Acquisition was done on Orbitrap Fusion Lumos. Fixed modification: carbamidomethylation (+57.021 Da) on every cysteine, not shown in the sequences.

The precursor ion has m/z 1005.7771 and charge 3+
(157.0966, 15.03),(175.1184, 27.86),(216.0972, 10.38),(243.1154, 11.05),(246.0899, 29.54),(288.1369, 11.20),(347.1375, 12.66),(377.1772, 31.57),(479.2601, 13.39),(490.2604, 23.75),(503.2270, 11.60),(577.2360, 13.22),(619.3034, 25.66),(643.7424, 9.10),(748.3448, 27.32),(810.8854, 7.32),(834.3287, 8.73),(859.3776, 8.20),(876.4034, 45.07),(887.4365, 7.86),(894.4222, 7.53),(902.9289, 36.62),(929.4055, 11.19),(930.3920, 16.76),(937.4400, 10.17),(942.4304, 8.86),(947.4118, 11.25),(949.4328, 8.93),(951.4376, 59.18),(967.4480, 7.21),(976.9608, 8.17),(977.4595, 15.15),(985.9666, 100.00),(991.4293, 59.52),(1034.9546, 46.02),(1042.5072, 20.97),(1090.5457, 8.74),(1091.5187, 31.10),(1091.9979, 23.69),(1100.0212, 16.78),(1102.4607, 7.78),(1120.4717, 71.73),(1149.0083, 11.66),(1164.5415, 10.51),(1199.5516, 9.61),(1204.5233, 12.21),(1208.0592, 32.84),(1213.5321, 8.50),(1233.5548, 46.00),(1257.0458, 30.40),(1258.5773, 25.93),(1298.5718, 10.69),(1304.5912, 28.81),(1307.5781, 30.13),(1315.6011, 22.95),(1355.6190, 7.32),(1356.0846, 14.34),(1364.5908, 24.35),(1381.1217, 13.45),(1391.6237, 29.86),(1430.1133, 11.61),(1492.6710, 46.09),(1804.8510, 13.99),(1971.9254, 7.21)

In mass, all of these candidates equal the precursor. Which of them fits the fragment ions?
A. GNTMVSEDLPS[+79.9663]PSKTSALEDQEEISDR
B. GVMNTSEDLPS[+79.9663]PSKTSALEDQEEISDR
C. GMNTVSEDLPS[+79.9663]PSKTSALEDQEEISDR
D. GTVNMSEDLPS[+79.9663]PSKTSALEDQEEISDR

GVMNTSEDLPS[+79.9663]PSKTSALEDQEEISDR, choice B. Series b and y, matched ions: 24 for A, 27 for B, 24 for C and 24 for D.

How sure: confident
Peak assignments: 175.1184 y1, 377.1772 y3, 490.2604 y4, 619.3034 y5, 748.3448 y6, 876.4034 y7, 991.4293 y8, 1120.4717 y9, 1233.5548 y10, 1304.5912 y11, 1391.6237 y12, 1492.6710 y13, 810.8854 y14^2, 1804.8510 y16, 902.9289 y16^2, 1034.9546 y18^2, 1149.0083 y20^2, 1213.5321 y21^2, 1257.0458 y22^2, 1307.5781 y23^2, 1364.5908 y24^2, 1430.1133 y25^2, 157.0966 b2, 288.1369 b3, 503.2270 b5, 834.3287 b8, 947.4118 b9, 859.3776 y7-17, 1102.4607 y9-18, 894.4222 y16-17^2, 937.4400 y17-98^2, 985.9666 y18-98^2, 1042.5072 y19-98^2, 1100.0212 y20-98^2, 1164.5415 y21-98^2, 1204.5233 y21-18^2, 1208.0592 y22-98^2, 1258.5773 y23-98^2, 1298.5718 y23-18^2, 1315.6011 y24-98^2, 1356.0846 y24-17^2, 1381.1217 y25-98^2, 929.4055 b9-18, 930.3920 b9-17, 216.0972 internal-NT, 246.0899 internal-MN, 347.1375 internal-MNT, 577.2360 internal-PS[+79.9663]PSK